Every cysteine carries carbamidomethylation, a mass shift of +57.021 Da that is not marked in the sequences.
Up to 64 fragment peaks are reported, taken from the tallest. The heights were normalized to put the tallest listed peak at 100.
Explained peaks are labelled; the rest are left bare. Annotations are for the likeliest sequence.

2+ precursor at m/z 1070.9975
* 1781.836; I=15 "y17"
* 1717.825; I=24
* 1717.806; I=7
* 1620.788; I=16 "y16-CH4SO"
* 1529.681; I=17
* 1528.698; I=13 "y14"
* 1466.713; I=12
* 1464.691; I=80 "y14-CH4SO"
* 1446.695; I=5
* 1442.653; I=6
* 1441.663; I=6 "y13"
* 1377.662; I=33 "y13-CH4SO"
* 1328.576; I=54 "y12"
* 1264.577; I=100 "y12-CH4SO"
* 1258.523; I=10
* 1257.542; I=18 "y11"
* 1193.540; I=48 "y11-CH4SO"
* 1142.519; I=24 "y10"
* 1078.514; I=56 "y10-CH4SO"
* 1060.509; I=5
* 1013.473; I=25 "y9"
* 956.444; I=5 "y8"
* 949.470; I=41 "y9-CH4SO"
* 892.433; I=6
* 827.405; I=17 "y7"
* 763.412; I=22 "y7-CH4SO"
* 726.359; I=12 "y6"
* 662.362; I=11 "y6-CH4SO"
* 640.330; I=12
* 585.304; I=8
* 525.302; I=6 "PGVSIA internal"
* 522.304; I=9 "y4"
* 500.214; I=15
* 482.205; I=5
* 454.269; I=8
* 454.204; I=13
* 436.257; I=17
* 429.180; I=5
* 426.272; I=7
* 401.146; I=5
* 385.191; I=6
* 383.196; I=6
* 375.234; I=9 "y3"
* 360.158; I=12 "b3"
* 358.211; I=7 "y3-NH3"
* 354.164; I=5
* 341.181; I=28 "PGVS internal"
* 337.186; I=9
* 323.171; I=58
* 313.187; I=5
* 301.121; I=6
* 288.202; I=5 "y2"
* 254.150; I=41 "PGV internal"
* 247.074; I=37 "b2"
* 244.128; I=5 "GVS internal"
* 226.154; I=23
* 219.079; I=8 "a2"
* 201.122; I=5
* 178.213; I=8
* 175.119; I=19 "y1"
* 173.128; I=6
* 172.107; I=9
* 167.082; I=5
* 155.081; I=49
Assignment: MDLPGVSIADEGETGM(+15.99)FSLR, high
Mods: oxidation on M16; Calculated monoisotopic mass: 2139.9817 Da; Precursor mass error: -0.6 ppm; Residues the ladder does not order: M1-D2, P4-V6, G15-M16

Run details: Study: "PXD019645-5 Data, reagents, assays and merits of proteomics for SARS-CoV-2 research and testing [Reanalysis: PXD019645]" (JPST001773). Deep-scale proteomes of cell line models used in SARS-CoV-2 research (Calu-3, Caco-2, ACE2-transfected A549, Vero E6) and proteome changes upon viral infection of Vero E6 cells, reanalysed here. Protein digestion was performed with trypsin. Measurements were performed with Orbitrap Fusion Lumos as the instrument.